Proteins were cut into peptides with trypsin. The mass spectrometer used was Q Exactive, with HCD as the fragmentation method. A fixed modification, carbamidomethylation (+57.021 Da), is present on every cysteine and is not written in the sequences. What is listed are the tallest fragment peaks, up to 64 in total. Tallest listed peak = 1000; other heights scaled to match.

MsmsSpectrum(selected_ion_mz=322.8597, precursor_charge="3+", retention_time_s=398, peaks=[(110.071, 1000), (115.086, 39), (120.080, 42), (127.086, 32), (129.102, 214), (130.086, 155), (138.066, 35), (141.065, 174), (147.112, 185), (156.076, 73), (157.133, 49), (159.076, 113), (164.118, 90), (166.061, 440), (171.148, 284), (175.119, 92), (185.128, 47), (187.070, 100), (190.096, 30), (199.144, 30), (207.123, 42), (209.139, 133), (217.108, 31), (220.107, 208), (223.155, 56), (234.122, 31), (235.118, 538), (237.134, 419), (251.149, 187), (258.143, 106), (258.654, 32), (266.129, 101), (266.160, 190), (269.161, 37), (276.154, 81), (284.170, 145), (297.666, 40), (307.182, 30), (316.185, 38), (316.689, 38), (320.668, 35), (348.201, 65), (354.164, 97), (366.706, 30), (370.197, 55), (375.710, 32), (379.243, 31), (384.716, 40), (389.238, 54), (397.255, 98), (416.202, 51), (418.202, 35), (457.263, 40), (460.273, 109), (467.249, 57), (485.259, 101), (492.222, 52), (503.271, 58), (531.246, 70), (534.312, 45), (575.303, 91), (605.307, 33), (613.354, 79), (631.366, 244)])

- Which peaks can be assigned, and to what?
  y1+ (147.11), y2+ (284.17), y3+ (397.26), y4+ (534.31), y5+ (631.37), y5++ (316.19), y6++ (384.72), b2+ (199.14), y1-H2O+ (129.10), y1-NH3+ (130.09), y2-H2O+ (266.16), y3-H2O+ (379.24), a2+ (171.15), int(PHL) (348.20), int(HPHL) (485.26), immonium H (110.07)

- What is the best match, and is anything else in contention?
  VVHPHLHK
Confidence: almost certain, 99%